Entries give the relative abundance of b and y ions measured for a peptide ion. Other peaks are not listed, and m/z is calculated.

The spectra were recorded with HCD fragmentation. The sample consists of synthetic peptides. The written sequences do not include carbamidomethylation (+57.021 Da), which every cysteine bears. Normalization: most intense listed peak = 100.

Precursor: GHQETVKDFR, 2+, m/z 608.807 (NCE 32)
175.12 6 y1
195.09 65 b2
322.19 100 y2
323.15 17 b3
437.21 6 y3
452.19 8 b4
511.77 6 y8(2+)
553.24 5 b5
565.31 7 y4
580.30 9 y9(2+)
652.30 4 b6
664.38 6 y5
765.43 18 y6
894.47 30 y7
1022.53 47 y8

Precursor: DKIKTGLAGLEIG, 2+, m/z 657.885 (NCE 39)
189.12 100 y2
244.13 69 b2
318.17 5 y3
357.21 57 b3
442.76 12 b9(2+)
485.31 97 b4
499.31 9 b10(2+)
563.83 6 b11(2+)
586.36 9 b5
643.38 12 b6
756.46 20 b7
827.50 22 b8
884.52 85 b9
958.56 4 y10
997.60 42 b10
1071.64 3 y11
1126.65 49 b11

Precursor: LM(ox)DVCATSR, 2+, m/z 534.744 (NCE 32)
175.12 5 y1
261.13 25 b2
262.15 4 y2
297.64 1 y5(2+)
363.20 7 y3
376.15 19 b3
434.24 14 y4
475.22 4 b4
478.20 13 y8(2+)
594.27 54 y5
693.33 27 y6
808.36 100 y7
955.40 13 y8

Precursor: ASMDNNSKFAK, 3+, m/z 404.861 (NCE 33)
147.11 93 y1
159.08 60 b2
183.11 6 y3(2+)
218.15 63 y2
347.70 11 y6(2+)
365.22 95 y3
404.72 24 y7(2+)
462.23 54 y8(2+)
493.31 30 y4
527.75 23 y9(2+)
571.27 9 y10(2+)
580.35 62 y5
694.39 63 y6
808.43 51 y7
923.46 100 y8

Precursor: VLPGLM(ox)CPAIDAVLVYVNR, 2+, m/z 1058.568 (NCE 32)
175.12 7 y1
213.16 6 b2
289.16 9 y2
367.23 5 b4
388.23 12 y3
480.32 2 b5
551.29 43 y4
627.35 2 b6
650.36 18 y5
665.38 3 y12(2+)
745.40 4 y13(2+)
763.45 24 y6
787.38 3 b7
818.91 1 y14(2+)
862.51 9 y7
933.55 33 y8
952.49 87 y17(2+)
955.47 1 b9
1009.03 3 y18(2+)
1048.58 40 y9
1161.66 15 y10
1232.70 11 y11
1254.62 3 b12
1329.75 100 y12
1353.69 4 b13
1489.78 34 y13
1636.82 5 y14
1903.98 2 y17

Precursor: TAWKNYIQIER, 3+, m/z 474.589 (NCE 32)
173.09 29 b2
175.12 27 y1
304.16 14 y2
359.17 4 b3
417.25 37 y3
487.27 1 b4
532.30 14 y8(2+)
545.30 100 y4
601.31 8 b5
625.34 10 y9(2+)
658.39 19 y5
764.37 31 b6
821.45 15 y6
877.46 1 b7
935.49 53 y7
1063.59 7 y8

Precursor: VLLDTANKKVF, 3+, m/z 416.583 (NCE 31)
166.09 100 y1
213.16 57 b2
265.15 36 y2
318.20 11 y5(2+)
353.72 15 y6(2+)
393.25 37 y3
404.24 62 y7(2+)
461.75 68 y8(2+)
518.30 74 y9(2+)
521.34 26 y4
574.84 31 y10(2+)
635.39 47 y5
706.42 39 y6
807.47 41 y7
922.50 76 y8
1035.58 17 y9

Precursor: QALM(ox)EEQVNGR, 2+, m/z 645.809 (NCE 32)
175.12 11 y1
200.10 28 b2
232.14 26 y2
313.19 26 b3
346.18 52 y3
445.25 40 y4
460.22 4 b4
489.72 12 y8(2+)
546.26 8 y9(2+)
573.31 48 y5
702.35 58 y6
718.31 4 b6
831.40 100 y7
978.43 41 y8
1091.52 33 y9
1162.55 8 y10

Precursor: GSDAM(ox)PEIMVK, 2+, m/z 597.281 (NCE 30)
145.06 5 b2
147.11 9 y1
246.18 5 y2
260.09 14 b3
331.12 12 b4
377.22 10 y3
432.22 5 y7(2+)
478.16 11 b5
490.31 7 y4
619.35 2 y5
716.40 100 y6
863.44 17 y7
934.47 7 y8
1049.50 4 y9

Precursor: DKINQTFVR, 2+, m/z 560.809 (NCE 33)
175.12 19 y1
244.13 38 b2
274.19 5 y2
357.21 23 b3
421.26 8 y3
471.26 4 b4
503.30 13 y8(2+)
522.30 22 y4
599.31 2 b5
650.36 21 y5
764.40 100 y6
847.43 1 b7
877.49 67 y7
946.50 1 b8